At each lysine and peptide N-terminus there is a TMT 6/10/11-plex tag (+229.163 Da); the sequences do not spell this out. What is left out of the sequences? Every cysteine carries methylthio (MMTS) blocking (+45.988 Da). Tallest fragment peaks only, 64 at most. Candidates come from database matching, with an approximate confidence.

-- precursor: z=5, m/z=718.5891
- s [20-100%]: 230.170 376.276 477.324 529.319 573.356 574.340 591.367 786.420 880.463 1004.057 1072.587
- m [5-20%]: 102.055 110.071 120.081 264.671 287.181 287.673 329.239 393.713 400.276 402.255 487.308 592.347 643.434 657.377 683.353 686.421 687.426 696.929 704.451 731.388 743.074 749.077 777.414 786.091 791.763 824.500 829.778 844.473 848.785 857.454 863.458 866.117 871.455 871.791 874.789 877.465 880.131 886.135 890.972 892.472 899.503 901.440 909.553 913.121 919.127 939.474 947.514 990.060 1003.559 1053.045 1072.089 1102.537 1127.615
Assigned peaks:
102.055 → E immonium
110.071 → H immonium
230.170 → whole tag
287.181 → y3-H2O++
287.673 → y3-NH3++
329.239 → b1+
376.276 → y1+
400.276 → b2+
477.324 → y2+
529.319 → b3+
573.356 → y3-H2O+
574.340 → y3-NH3+
591.367 → y3+
657.377 → b4+
687.426 → y4-NH3+
704.451 → y4+
786.420 → b5+
899.503 → b6+
1003.559 → b16-H3PO4++
1004.057 → b16-H3PO4++ isotope
1072.089 → b17-H3PO4++
1072.587 → b17-H3PO4++ isotope
1127.615 → b8+
Assignment: VAEQELLDAS[+79.9663]ERVQLLHTQNTSLINTK
Chance of being right: 0.98
Modifications: phosphorylation on S10
Molecular formula: C146[13C]8H261N40[15N]2O53P
Theoretical neutral mass: 3587.8966 Da
Precursor mass error: +3.5 ppm
Explained intensity: 60%
Species: Mus musculus

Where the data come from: Species sampled: Mus musculus. Sample details: strain: C57BL/6J; material: quadriceps muscle; extract: TiO2 phosphopeptide enrichment (acetyl-lysine flow-through); sex: male; mixed groups: young, aged, aged + Corylin, pooled reference. The digesting enzyme was trypsin. Analysis was carried out on Orbitrap Fusion Lumos.